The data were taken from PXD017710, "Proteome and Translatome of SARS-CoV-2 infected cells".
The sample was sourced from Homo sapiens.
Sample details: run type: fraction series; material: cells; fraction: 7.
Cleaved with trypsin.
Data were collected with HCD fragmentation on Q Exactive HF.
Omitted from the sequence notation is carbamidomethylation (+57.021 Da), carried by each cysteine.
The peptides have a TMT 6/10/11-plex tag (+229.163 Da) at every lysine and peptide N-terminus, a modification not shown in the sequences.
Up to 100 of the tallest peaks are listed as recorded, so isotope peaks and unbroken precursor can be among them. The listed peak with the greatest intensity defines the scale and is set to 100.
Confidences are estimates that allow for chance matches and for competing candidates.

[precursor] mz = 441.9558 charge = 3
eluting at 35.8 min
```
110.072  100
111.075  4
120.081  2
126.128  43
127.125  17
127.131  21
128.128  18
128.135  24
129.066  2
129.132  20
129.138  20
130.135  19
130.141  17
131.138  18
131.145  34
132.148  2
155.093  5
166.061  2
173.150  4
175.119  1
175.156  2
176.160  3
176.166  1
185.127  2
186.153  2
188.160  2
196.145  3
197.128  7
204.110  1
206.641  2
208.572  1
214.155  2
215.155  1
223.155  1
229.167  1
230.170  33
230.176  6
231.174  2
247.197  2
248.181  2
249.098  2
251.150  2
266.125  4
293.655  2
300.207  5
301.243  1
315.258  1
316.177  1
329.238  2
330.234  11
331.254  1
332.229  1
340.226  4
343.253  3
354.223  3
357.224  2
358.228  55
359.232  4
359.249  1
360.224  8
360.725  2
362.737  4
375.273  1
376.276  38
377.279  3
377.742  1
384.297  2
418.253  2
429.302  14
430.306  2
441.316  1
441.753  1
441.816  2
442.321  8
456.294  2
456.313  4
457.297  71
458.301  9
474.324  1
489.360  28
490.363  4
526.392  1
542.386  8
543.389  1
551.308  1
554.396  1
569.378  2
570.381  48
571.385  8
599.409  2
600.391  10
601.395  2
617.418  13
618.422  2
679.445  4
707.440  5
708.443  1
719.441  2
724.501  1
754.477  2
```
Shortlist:
* QVLHQLK [99%]
Molecular formula: C55[13C]8H108N14[15N]2O14; Calculated monoisotopic mass: 1322.8440 Da; Explained intensity: 86%; Cleavages seen: 6 of 6; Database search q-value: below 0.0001; Protein's organism: Homo sapiens; Residues whose order the peaks leave open: none
Matched peaks:
110.072	Imm-H
457.297	b2
358.228	b1
570.381	b3
126.128	reporter ion
376.276	y1
131.145	reporter ion
230.170	intact tag
489.360	y2
128.135	reporter ion
127.131	reporter ion
129.138	reporter ion
129.132	reporter ion
130.135	reporter ion
128.128	reporter ion
131.138	reporter ion
127.125	reporter ion
130.141	reporter ion
429.302	a2
617.418	y3
330.234	a1
600.391	y3-NH3
458.301	b2 M+1
571.385	b3 M+1
542.386	a3
707.440	b4
359.232	b1 M+1
679.445	a4
490.363	y2 M+1
266.125	int HQ
111.075	Imm-H M+1
354.223	b4^2
377.279	y1 M+1
599.409	y3-H2O
618.422	y3 M+1
754.477	y4
418.253	b5^2
601.395	y3-NH3 M+1
132.148	reporter ion M+1
251.150	int LH
231.174	intact tag M+1
430.306	a2 M+1
377.742	y4^2
223.155	int LH-CO
359.249	y1-NH3
708.443	b4 M+1
543.389	a3 M+1